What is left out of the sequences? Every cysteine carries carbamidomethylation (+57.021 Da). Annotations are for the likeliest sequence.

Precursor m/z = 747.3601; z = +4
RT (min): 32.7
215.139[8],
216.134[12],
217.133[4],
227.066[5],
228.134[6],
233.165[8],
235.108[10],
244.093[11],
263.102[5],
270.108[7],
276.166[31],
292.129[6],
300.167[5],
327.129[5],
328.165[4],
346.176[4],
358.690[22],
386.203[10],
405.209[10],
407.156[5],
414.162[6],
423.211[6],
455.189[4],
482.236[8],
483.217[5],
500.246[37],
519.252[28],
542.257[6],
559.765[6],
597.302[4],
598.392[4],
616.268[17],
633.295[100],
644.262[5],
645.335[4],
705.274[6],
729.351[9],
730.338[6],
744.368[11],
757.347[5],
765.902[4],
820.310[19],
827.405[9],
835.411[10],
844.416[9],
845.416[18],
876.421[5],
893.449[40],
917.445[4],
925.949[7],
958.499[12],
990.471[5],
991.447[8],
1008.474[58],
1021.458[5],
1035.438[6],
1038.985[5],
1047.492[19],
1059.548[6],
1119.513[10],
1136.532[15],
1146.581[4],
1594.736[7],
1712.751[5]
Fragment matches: internal-TL = 215.139, internal-SK = 216.134, internal-LN = 228.134, internal-DF-28 = 235.108, internal-QD = 244.093, internal-DF = 263.102, internal-PGD = 270.108, y2 = 276.166, internal-YQ = 292.129, internal-GKN = 300.167, internal-PGDG = 327.129, internal-PFT-18 = 328.165, internal-PFT = 346.176, b4 = 386.203, y3 = 405.209, internal-YQD = 407.156, internal-PGDGS = 414.162, b8^2 = 423.211, b5-18 = 482.236, b5-17 = 483.217, b5 = 500.246, y4 = 519.252, y9-18^2 = 559.765, b6 = 597.302, y5-17 = 616.268, y5 = 633.295, y6-17 = 729.351, b7 = 744.368, b8-18 = 827.405, b17-18^2 = 835.411, b17^2 = 844.416, b8 = 845.416, y7-17 = 876.421, y7 = 893.449, b18^2 = 925.949, b9 = 958.499, y8-18 = 990.471, y8-17 = 991.447, y8 = 1008.474, b20-17^2 = 1038.985, b20^2 = 1047.492, b10 = 1059.548, y9-17 = 1119.513, y9 = 1136.532, b11 = 1146.581, y15 = 1712.751
Proposed sequence: AEGKNPFTLTSKPGDGSYQDFLNNETR
Match probability: 0.99
PTMs: none
Chemical formula: C129H196N36O46
Monoisotopic mass: 2985.4104 Da
Mass error: +0.3 ppm
Bonds covered: 17 of 26
Protein match: Pyruvate:ferredoxin oxidoreductase (nifJ, C7GD83)
Protein positions: 1117-1143
Taxon: Roseburia intestinalis

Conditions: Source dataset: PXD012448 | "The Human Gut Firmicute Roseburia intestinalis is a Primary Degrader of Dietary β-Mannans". The sample was sourced from Roseburia intestinalis L1-82. Sample conditions: strain: L1-82; genome: PRJNA30005; medium: YCFA with 0.5% glucose; time: mid-exponential phase. Enzyme: trypsin. Fragment spectra were generated by HCD and measured on Q Exactive.